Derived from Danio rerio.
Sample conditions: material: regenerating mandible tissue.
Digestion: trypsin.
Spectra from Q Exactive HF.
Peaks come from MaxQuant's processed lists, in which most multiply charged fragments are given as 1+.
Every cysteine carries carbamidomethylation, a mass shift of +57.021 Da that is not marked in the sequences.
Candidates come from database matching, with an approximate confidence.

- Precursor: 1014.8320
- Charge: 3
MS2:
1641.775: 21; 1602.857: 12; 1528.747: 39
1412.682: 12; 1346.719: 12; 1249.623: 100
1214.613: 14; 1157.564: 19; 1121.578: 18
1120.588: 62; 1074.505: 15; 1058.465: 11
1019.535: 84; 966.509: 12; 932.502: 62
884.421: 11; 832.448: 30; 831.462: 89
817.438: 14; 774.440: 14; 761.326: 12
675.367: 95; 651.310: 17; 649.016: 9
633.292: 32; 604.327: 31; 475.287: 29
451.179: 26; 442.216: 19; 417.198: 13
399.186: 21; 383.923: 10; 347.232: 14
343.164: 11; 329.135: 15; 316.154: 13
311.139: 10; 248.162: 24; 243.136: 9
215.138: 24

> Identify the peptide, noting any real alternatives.
SIDTYAYFITLLDNYETSTGVAEQVTK [99%]

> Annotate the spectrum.
248.16: y2
347.23: y3
475.29: y4
604.33: y5
675.37: y6
774.44: y7
831.46: y8
932.50: y9
1019.54: y10
1120.59: y11
1249.62: y12
1412.68: y13
1641.78: y15
316.15: b3
417.20: b4
651.31: b6
1074.51: b9
399.19: b4-H2O
633.29: b6-H2O
1157.56: b10-H2O
215.14: internal IT
311.14: internal YF
343.16: internal LDN
451.18: internal DTYA